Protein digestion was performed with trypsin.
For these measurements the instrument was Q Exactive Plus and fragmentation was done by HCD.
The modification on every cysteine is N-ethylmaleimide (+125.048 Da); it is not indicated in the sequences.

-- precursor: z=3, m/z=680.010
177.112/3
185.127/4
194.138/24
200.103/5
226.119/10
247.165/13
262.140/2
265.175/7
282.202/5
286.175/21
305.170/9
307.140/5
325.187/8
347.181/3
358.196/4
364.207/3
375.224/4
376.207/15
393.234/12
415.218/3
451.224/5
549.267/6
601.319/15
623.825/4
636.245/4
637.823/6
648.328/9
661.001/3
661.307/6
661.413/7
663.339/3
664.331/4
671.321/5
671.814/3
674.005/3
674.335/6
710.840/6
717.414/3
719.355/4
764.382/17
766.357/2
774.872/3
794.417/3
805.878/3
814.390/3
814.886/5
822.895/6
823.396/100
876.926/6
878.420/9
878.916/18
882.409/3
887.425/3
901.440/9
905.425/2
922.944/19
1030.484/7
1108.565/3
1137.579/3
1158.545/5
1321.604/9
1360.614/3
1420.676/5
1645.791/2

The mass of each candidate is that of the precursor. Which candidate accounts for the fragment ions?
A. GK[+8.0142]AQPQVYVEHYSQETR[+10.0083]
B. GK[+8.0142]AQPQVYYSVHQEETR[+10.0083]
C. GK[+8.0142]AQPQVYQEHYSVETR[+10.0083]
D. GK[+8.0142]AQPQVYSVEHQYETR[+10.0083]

Pick C, GK[+8.0142]AQPQVYQEHYSVETR[+10.0083]. The b and y ions that match come to 18 for A, 18 for B, 26 for C and 18 for D.

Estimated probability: 0.99
Assignments:
- 177.112: b2-NH3+
- 185.127: y1+
- 194.138: b2+
- 200.103: internal AQ
- 226.119: internal QP
- 247.165: b3-H2O+
- 265.175: b3+
- 286.175: y2+
- 325.187: internal PQV
- 375.224: b4-H2O+
- 376.207: b4-NH3+
- 393.234: b4+
- 415.218: y3+
- 451.224: y7++
- 601.319: y5+
- 637.823: b11++
- 661.001: y16+++
- 661.307: y10++
- 674.005: p-H2O+++
- 674.335: p-NH3+++
- 710.840: y11++
- 717.414: b7+
- 719.355: b12++
- 764.382: y6+
- 766.357: y12-NH3++
- 774.872: y12++
- 814.390: y13-H2O++
- 814.886: y13-NH3++
- 823.396: y13++
- 876.926: b15++
- 878.420: y14-H2O++
- 878.916: y14-NH3++
- 887.425: y14++
- 901.440: y7+
- 922.944: y15++
- 1030.484: y8+
- 1137.579: b10+
- 1158.545: y9+
- 1321.604: y10+
- 1420.676: y11+
- 1645.791: y13+